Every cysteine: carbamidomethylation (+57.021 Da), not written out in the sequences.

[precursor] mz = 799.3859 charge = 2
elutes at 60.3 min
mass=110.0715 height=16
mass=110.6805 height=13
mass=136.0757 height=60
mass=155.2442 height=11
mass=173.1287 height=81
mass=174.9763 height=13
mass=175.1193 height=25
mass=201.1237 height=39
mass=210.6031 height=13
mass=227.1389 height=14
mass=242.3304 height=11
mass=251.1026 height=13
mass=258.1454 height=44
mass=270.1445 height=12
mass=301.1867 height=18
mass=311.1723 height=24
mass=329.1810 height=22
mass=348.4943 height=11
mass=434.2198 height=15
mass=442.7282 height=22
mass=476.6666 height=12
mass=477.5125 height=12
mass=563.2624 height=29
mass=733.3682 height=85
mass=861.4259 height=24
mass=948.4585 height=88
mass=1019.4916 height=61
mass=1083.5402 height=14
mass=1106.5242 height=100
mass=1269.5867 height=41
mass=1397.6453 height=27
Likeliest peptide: SIGAYSASQGIECVR
Conf.: confident
Molecular formula: C66H108N20O24S
Monoisotopic mass: 1596.7566 Da
Precursor neutral mass: 1596.757 Da
Assigned peaks:
ion	m/z
imm. Y	136.0757
a2	173.1287
y1	175.1193
b2	201.1237
internal YS	251.1026
b3	258.1454
a4	301.1867
b4-18	311.1723
b4	329.1810
y3	434.2198
y4	563.2624
y6	733.3682
y7	861.4259
y8	948.4585
y9	1019.4916
y10	1106.5242
y11	1269.5867
y13	1397.6453

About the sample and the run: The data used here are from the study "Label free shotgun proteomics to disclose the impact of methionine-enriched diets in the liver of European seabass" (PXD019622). The biological source of the sample is Dicentrarchus labrax. Sample conditions: material: liver; time: 85 days of feeding. Proteolysis was carried out with trypsin. What were the spectra measured on? Q Exactive.